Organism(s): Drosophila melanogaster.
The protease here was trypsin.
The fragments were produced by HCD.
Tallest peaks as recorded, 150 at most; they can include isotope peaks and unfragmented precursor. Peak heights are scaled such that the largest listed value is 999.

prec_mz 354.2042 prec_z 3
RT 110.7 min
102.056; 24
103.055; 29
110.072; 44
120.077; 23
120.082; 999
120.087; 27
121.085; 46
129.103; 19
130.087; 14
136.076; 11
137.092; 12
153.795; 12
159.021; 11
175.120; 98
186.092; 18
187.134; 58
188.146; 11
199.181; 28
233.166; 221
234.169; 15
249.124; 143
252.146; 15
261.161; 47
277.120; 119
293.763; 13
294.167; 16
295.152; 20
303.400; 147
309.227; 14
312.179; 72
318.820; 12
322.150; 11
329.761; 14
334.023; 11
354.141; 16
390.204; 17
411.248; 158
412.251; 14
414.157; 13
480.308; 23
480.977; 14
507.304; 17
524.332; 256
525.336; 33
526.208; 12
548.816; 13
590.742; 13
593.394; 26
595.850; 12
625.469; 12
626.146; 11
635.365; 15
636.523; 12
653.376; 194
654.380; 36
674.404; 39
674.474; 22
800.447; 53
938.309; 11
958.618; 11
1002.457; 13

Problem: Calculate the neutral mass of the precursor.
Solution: First m/z − 1.00728, then × 3: 1059.591 Da.

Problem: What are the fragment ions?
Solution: 175.120: y1 +R, 312.179: y2 +H, 411.248: y3 +V, 524.332: y4 +I, 653.376: y5 +E, 800.447: y6 +F, 261.161: b2 +FL, 294.167: y2-H2O, 295.152: y2-NH3, 507.304: y4-NH3, 635.365: y5-H2O, 233.166: a2, 249.124: internal FE-CO, 277.120: internal FE, 390.204: internal LFE, 102.056: imm(E), 110.072: imm(H), 120.082: imm(F), 121.085: imm(F) iso1, 234.169: a2 iso1, 412.251: y3 iso1, 525.336: y4 iso1, 654.380: y5 iso1

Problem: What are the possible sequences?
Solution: FLFEIVHR (99%)

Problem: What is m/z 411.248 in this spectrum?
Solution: That peak, m/z 411.248, is y3: the last 3 residues (VHR), charge 1+.

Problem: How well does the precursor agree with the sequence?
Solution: Against the calculated m/z of 354.2028, the error is +4.0 ppm.

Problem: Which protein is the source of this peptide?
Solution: Larval serum protein 1 gamma chain (Lsp1gamma, P11997), residues 37 to 44 (not unique: other genes encoding it, 1).

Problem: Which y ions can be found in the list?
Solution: y1, y2, y3, y4, y5 and y6.